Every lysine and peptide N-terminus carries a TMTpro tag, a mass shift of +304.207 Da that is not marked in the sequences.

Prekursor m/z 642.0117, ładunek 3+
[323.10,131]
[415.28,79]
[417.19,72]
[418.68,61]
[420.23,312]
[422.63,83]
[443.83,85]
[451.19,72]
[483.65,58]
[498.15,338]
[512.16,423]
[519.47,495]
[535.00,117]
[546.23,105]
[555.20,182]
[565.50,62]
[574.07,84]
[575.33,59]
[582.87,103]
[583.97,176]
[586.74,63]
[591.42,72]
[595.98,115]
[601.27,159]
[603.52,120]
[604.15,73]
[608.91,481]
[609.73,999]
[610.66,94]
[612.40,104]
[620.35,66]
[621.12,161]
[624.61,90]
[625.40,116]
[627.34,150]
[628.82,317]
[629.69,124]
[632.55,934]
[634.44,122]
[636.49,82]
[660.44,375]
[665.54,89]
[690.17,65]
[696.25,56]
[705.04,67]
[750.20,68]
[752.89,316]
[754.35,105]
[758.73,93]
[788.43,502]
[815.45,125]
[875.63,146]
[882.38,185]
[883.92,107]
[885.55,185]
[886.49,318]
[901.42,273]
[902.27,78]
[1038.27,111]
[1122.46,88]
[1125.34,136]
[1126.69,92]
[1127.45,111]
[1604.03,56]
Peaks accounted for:
mz,ion
417.19,y3
546.23,y4
660.44,y5
788.43,y6
901.42,y7
451.19,y7++
555.20,y9++
612.40,y10++
752.89,y13++
420.23,b1
519.47,b2
632.55,b3
815.45,b5
886.49,b6
443.83,b6++
512.16,b7++
690.17,b10++
754.35,b11++
875.63,b13++
603.52,y10-H2O++
902.27,y7 iso1
Best match: DVLS(-h2o)NAHIQNELER
Probability: 85%
Alternatives: anything else - 15%
PTMs: dehydration on S4
Calculated monoisotopic mass: 1923.0135 Da
Precursor error: -0.1 ppm
Protein match: DNA-directed RNA polymerase II subunit RPB1 (Polr2a, P08775)
Residues: 941-954
Species: Mus musculus
Measured neutral mass: 1923.013 Da

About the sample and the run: The sample analysed here came from Mus musculus. Conditions of this sample: strain: E14 embryonic stem cells, DPY30-mAID; material: cells; extract: immunoprecipitate; mixed conditions: vehicle (DMSO) 0 h and auxin 8 h; anti-RNA polymerase II and IgG control pull-downs. Digestion was done with trypsin. The spectra come from Orbitrap Fusion Lumos, and fragmentation was by CID. Fragments were measured at unit resolution, so match them within 0.5 m/z.